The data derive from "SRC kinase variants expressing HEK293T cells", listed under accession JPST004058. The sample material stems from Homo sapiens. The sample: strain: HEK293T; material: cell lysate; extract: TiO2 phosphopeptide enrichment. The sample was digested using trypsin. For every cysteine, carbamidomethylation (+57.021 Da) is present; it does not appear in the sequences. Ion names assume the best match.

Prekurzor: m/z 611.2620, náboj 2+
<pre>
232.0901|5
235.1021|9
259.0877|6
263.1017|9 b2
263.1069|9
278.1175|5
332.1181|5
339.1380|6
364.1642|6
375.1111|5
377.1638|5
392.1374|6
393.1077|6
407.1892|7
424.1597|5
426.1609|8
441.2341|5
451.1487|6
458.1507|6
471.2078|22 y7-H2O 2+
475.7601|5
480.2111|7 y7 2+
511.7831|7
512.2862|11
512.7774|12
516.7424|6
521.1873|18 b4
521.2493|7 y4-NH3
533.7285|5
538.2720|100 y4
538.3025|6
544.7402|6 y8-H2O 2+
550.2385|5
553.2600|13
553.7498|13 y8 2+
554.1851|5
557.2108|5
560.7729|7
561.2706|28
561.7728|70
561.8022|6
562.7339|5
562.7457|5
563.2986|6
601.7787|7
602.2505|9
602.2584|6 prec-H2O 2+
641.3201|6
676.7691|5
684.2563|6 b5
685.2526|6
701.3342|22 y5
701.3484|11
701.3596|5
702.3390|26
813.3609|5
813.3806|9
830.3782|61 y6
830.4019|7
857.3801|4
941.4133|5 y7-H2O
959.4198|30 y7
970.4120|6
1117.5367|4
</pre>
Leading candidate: DFEEYPEHR
Probability correct: 99%
PTMs: none; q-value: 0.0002; From protein: Exportin-1 (XPO1, O14980); Protein positions: 837-845; Neutral mass: 1220.509 Da; Order not fixed by the main ion series: P6-R9